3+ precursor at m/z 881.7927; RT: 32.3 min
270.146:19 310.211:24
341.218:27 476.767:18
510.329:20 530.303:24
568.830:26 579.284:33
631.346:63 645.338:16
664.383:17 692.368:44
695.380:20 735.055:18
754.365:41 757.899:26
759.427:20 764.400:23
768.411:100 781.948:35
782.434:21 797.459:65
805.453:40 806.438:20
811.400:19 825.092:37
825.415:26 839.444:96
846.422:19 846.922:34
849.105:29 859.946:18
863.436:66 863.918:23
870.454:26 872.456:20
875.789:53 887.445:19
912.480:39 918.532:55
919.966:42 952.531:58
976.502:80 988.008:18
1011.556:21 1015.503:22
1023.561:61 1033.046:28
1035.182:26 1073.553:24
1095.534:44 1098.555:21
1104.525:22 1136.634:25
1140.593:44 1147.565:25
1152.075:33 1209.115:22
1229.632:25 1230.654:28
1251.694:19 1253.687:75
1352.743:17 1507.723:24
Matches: {"VAVGDHILLGGDNMDLALAHTLNQR": 0.99}
Chemical formula: C113H187N35O36S
Monoisotopic mass: 2642.3599 Da
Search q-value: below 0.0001
Interpreted peaks: 341.218 = int. LLGG, 476.767 = y8 2+, 530.303 = y4, 568.830 = y10 2+, 579.284 = b6, 631.346 = y5, 692.368 = b7, 754.365 = b15 2+, 768.411 = y6, 805.453 = b8, 825.092 = y23 3+, 839.444 = y7, 846.422 = b17 2+, 846.922 = b17 2+ M+1, 863.436 = y16 2+, 875.789 = prec-H2O 3+, 918.532 = b9, 919.966 = y17 2+, 952.531 = y8, 976.502 = y18 2+, 1023.561 = y9, 1033.046 = y19 2+, 1136.634 = y10, 1251.694 = y11, 1507.723 = b15

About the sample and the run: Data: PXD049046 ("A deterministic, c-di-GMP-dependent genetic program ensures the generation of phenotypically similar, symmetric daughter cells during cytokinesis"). The sample derives from Myxococcus xanthus. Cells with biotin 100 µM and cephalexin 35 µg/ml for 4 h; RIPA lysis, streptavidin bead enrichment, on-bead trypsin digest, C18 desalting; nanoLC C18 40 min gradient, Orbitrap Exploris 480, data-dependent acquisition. Sample conditions: material: cells; treatment: biotin 100 µM and cephalexin 35 µg/ml; time: 4 h; medium: 1% CTT liquid medium; extract: streptavidin enrichment of biotinylated proteins, on-bead tryptic digest. Enzymatic digestion was performed using trypsin. Instrument = Orbitrap Exploris 480; fragmentation = HCD.